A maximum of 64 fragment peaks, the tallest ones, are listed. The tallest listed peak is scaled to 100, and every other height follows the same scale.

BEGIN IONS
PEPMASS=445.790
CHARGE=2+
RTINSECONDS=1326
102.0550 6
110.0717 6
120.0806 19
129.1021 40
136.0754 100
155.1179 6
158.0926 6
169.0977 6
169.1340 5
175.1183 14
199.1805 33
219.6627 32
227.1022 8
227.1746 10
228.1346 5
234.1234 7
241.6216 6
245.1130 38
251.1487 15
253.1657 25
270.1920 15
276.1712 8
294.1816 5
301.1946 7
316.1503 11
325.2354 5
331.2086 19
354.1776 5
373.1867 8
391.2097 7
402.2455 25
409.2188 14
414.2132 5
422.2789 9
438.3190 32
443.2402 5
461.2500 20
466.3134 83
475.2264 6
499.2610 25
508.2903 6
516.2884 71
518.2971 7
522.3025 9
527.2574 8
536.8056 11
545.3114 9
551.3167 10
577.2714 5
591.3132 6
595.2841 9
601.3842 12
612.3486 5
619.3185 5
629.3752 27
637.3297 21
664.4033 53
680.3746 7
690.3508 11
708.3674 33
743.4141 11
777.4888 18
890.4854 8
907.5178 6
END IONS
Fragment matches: y2 at 294.1816 | y3 at 422.2789 | y4 at 551.3167 | y5 at 664.4033 | y6 at 777.4888 | b2 at 227.1746 | y1-H2O at 129.1021 | y2-H2O at 276.1712 | a2 at 199.1805 | imm E at 102.0550 | imm F at 120.0806
Plausible peptides:
  LLLEKFK | 0.90
Elemental formula: C44H75N9O10; Calculated mass: 889.5637 Da; Bond coverage: 5 of 6; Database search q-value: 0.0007; Source protein: Excinuclease ABC C subunit domain protein (Amuc_1237, B2URH7); Protein positions: 455-461; Precursor neutral mass: 889.565 Da
Looks chimeric with: IHSAIDALNAGVR, charge 3, m/z 446.25; its peaks: y1 at 175.1183 | b2 at 251.1487 | y3 at 331.2086 | y4 at 402.2455 | b4 at 409.2188 | y5 at 516.2884 | b5 at 522.3025 | y6 at 629.3752 | b6 at 637.3297 | b7 at 708.3674

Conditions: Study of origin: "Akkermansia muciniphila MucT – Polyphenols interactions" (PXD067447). Sample organism: Akkermansia muciniphila ATCC BAA-835. The sample: strain: MucT (ATCC BAA-835); material: cells; medium: basal medium; treatment: vehicle control; time: 21 h. Protein cleavage by trypsin. MS2 spectra: HCD, acquired on Orbitrap Exploris 480.